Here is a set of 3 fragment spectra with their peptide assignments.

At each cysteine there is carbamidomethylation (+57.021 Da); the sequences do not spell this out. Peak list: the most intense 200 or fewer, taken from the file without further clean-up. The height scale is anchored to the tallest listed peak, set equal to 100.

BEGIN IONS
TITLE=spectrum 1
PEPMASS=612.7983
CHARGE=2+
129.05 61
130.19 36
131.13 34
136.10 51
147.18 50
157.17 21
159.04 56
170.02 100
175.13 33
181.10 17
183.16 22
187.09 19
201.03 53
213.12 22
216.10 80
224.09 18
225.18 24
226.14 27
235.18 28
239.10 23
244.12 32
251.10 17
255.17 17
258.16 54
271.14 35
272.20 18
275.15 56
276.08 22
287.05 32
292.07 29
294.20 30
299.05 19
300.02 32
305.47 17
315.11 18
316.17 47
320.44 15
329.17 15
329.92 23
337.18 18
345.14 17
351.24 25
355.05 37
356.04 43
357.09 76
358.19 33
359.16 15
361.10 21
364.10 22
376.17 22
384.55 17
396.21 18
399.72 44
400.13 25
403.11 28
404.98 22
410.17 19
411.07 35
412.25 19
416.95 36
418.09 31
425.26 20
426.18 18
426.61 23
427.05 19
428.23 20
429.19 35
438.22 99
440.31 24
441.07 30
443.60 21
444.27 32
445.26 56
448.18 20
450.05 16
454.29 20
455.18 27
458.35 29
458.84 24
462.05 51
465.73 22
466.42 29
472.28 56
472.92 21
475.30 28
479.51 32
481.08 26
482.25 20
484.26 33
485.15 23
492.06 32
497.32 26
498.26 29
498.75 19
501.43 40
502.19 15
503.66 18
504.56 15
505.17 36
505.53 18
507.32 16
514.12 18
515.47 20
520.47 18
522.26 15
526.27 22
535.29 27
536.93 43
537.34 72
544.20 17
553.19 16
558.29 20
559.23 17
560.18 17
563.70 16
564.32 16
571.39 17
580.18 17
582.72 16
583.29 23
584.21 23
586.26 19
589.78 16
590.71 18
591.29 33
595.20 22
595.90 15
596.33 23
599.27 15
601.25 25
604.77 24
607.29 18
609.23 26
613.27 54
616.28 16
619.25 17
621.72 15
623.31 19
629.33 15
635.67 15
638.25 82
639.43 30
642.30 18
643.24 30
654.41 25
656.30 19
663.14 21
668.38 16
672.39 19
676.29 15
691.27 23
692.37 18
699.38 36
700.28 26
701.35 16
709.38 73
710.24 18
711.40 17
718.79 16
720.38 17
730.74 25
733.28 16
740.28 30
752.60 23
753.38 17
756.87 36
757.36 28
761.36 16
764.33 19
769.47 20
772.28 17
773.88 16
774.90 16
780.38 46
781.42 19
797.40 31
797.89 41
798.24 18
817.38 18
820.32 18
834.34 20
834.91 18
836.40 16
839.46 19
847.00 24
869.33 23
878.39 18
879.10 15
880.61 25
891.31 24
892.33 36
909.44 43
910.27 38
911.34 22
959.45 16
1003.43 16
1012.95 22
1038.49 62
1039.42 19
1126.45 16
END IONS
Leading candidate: WEEAATVYQK (0.99)
Theoretical neutral mass: 1223.5823 Da; Order not fixed by the main ion series: none
Interpreted peaks:
y3: 438.22
y5: 638.25
y6: 709.38
y4: 537.34
y9: 1038.49
y1-H2O: 129.05
b3: 445.26
y2: 275.15
immonium Y: 136.10
y1: 147.18
b2: 316.17
y7: 780.38
y8: 909.44
y5 M+1: 639.43
y9 M+1: 1039.42
y7 M+1: 781.42
y6 M+1: 710.24

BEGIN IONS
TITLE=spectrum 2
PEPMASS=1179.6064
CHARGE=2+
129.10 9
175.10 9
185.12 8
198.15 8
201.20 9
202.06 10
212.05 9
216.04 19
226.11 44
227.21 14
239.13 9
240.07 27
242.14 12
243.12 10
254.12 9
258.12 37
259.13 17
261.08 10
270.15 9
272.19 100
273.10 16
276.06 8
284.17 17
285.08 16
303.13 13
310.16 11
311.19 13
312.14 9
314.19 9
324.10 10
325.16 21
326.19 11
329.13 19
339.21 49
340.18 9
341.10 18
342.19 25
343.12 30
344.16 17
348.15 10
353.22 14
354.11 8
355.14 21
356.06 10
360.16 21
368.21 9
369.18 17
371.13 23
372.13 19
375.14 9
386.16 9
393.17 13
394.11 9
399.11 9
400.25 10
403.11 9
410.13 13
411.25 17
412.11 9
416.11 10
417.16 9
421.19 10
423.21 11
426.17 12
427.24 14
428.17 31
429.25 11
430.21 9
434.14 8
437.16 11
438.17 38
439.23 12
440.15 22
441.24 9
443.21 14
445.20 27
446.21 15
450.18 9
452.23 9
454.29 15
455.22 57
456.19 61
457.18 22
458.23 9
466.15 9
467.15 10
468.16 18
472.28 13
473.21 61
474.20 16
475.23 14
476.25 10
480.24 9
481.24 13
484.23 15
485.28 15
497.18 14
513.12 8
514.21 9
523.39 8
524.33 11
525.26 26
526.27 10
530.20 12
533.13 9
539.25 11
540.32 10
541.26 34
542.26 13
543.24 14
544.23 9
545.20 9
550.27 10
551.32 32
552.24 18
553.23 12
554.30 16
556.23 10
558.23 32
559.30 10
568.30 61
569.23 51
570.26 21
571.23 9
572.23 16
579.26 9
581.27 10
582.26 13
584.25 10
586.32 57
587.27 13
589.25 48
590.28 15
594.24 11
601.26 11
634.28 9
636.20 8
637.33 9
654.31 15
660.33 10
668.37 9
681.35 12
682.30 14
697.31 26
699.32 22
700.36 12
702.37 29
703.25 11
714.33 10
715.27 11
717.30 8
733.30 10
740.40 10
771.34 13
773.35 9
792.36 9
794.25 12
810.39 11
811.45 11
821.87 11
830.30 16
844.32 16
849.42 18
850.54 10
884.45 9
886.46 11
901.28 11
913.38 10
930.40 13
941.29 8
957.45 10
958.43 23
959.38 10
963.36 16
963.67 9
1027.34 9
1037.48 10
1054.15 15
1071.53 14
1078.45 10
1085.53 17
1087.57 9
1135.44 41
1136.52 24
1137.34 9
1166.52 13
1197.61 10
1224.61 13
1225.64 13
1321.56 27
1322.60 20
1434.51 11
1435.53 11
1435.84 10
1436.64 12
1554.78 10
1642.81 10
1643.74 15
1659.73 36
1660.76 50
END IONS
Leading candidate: TNSGLIIPQLWGDNFINQEAK (0.99)
Theoretical neutral mass: 2357.2016 Da; Order not fixed by the main ion series: T1-N2, P8-L10, Q18-K21
Interpreted peaks:
b6-H2O or y10++: 568.30
b5-NH3: 456.19
b5: 473.21
b5-H2O: 455.22
b6: 586.32
y5: 589.25
y10: 1135.44
y14: 1659.73
b4-NH3: 343.12
y6: 702.37
y11: 1321.56
a5: 445.20
b4-H2O: 342.19
y10 M+1: 1136.52
b7: 699.32
b4: 360.16
y11 M+1: 1322.60
y3-H2O: 329.13
b2: 216.04
y7: 849.42
y5-NH3: 572.23
y8: 963.36
b5 M+1: 474.20
y5 M+1: 590.28
b7-NH3: 682.30
y4: 475.23
b6 M+1: 587.27
b3: 303.13
b7 M+1: 700.36
b7-H2O: 681.35
y6 M+1: 703.25
y7 M+1: 850.54
b10: 1037.48
y9: 1078.45
y1-H2O: 129.10
b2-H2O: 198.15

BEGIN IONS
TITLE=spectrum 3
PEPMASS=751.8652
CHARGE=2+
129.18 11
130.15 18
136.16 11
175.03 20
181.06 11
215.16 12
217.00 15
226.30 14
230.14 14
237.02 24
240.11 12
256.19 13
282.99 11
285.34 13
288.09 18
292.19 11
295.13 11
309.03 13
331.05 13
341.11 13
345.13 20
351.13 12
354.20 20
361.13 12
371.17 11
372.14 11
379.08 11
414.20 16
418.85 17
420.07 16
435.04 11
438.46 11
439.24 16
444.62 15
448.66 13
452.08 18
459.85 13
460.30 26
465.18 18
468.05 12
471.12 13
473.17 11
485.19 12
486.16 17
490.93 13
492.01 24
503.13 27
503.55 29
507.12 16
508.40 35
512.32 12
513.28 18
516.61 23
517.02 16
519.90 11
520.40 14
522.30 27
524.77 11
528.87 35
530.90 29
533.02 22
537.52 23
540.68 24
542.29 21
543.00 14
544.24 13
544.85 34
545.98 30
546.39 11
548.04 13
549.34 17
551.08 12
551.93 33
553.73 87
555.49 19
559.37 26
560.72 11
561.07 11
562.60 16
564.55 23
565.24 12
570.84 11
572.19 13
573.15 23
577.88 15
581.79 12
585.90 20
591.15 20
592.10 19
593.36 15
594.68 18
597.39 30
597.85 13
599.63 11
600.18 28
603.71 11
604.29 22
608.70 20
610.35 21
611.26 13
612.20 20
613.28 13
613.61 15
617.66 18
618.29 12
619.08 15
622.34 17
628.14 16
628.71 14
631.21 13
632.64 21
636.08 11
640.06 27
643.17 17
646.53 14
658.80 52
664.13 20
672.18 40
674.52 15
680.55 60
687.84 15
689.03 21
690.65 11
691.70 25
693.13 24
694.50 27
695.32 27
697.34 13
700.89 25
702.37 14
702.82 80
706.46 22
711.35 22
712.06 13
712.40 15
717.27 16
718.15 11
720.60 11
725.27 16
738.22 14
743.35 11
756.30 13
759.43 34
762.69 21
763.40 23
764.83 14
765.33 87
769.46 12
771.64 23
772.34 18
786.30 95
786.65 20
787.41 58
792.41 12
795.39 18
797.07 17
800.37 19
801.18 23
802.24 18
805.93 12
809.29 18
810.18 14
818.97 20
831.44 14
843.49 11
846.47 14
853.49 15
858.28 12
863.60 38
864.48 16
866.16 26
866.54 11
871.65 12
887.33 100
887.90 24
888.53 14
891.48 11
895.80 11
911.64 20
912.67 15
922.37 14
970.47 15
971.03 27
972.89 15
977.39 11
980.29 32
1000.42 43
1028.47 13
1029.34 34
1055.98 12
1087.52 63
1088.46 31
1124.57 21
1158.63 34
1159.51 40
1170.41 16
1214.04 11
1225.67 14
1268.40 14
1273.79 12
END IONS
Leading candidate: GATDASLTPYHVDR (0.90)
Theoretical neutral mass: 1501.7161 Da; Order not fixed by the main ion series: G1-T3, P9-Y10, H11-D13
Interpreted peaks:
y7: 887.33
y6: 786.30
y9: 1087.52
y8: 1000.42
y10: 1158.63
y9 M+1: 1088.46
b6: 503.13
b4: 345.13
y1: 175.03
b8: 717.27
b3: 230.14
b6-H2O: 485.19
y3-NH3: 372.14
b10: 977.39

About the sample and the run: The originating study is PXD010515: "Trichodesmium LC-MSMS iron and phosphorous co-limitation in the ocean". Source organism: Trichodesmium erythraeum IMS101. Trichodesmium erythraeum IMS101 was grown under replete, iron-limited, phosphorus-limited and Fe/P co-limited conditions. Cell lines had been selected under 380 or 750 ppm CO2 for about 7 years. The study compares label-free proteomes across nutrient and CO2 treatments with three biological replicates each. The proteins had been digested by trypsin. The mass spectrometer was Orbitrap Fusion. Fragment tolerance: 0.5 m/z.